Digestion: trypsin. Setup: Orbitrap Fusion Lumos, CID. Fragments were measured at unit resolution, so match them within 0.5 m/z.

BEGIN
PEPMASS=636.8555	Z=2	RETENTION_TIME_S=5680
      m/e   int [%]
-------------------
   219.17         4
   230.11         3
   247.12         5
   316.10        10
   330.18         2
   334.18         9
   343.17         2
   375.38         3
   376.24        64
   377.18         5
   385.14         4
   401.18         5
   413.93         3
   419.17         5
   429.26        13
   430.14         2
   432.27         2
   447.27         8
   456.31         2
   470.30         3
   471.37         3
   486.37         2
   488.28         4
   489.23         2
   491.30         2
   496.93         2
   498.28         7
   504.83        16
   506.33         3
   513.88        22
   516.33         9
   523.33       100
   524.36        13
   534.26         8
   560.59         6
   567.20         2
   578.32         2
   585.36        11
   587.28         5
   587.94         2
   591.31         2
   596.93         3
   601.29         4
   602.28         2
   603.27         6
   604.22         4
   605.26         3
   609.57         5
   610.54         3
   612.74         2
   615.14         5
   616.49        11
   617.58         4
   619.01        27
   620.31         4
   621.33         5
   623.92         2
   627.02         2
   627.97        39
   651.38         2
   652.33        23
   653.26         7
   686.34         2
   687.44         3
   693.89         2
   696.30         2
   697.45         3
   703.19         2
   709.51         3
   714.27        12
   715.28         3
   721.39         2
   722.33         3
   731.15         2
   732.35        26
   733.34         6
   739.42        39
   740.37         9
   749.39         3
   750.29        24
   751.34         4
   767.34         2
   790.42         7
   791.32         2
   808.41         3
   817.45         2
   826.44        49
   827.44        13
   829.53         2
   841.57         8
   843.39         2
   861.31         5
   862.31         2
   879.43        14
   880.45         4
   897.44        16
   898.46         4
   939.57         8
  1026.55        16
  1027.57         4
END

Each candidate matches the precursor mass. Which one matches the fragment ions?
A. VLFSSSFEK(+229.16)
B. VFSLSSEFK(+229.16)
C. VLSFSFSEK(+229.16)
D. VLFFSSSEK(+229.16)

VFSLSSEFK(+229.16), labeled B.

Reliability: confident
Peak annotations: [(523.33, "y2+"), (376.24, "y1+"), (826.44, "y5+"), (739.42, "y4+"), (627.97, "p-H2O++"), (732.35, "b7-H2O+"), (750.29, "b7+"), (652.33, "y3+"), (513.88, "y7++"), (504.83, "y7-H2O++"), (897.44, "b8+"), (1026.55, "y7+"), (879.43, "b8-H2O+"), (524.36, "y2+ isotope"), (429.26, "b4-H2O+"), (827.44, "y5+ isotope"), (316.10, "b3-H2O+"), (516.33, "b5-H2O+"), (334.18, "b3+"), (740.37, "y4+ isotope"), (534.26, "b5+"), (447.27, "b4+"), (939.57, "y6+"), (653.26, "y3+ isotope"), (603.27, "b6-H2O+"), (733.34, "b7-H2O+ isotope"), (621.33, "b6+"), (247.12, "b2+"), (377.18, "y1+ isotope"), (751.34, "b7+ isotope"), (898.46, "b8+ isotope"), (880.45, "b8-H2O+ isotope"), (219.17, "a2+"), (1027.57, "y7+ isotope"), (808.41, "y5-H2O+"), (430.14, "b4-H2O+ isotope"), (721.39, "y4-H2O+")]